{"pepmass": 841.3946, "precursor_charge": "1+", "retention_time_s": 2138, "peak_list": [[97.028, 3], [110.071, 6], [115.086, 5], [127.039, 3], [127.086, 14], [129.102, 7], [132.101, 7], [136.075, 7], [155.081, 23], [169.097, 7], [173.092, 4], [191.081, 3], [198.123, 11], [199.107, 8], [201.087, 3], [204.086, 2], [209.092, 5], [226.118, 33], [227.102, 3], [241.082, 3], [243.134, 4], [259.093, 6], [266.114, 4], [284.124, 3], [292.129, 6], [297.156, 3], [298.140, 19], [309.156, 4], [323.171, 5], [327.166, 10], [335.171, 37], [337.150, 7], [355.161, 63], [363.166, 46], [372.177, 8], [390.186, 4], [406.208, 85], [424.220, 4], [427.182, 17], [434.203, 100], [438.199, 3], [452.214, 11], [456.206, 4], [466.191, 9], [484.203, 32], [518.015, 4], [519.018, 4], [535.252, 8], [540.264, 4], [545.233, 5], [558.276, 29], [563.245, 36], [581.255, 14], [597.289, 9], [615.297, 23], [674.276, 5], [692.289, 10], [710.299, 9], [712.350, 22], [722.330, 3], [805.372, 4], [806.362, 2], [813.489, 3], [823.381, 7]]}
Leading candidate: EPGPAEEL
Match confidence: confident
Modified residues: none; Molecular formula: C36H56N8O15; Precursor error: +1.0 ppm; Bonds covered: 6 of 7; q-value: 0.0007; From protein: ATP-dependent RNA helicase DHX8 (DHX8, Q14562); Position in protein: 15-22; Taxon: Homo sapiens
Assignments: 127.09 int(PG-CO) | 132.10 y1+ | 155.08 int(PG) | 169.10 int(PA) | 173.09 int(AE-CO) | 199.11 a2+ | 201.09 int(AE) | 226.12 int(GPA) | 227.10 b2+ | 241.08 int(EE-H2O) | 243.13 y2-H2O+ | 259.09 int(EE) | 284.12 b3+ | 298.14 int(PAE) | 323.17 int(PGPA) | 355.16 int(GPAE) | 363.17 b4-H2O+ | 372.18 y3-H2O+ | 390.19 y3+ | 424.22 a5+ | 427.18 int(PAEE) | 434.20 b5-H2O+ | 452.21 b5+ | 540.26 y5-H2O+ | 558.28 y5+ | 563.25 b6-H2O+ | 581.26 b6+ | 597.29 y6-H2O+ | 615.30 y6+ | 692.29 b7-H2O+ | 710.30 b7+ | 712.35 y7+ | 823.38 precursor-H2O+

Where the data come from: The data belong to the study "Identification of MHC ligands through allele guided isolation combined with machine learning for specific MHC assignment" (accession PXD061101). The sample is from Homo sapiens. The peptides under study were measured in the absence of a protease digestion step. Measured on Q Exactive (HCD).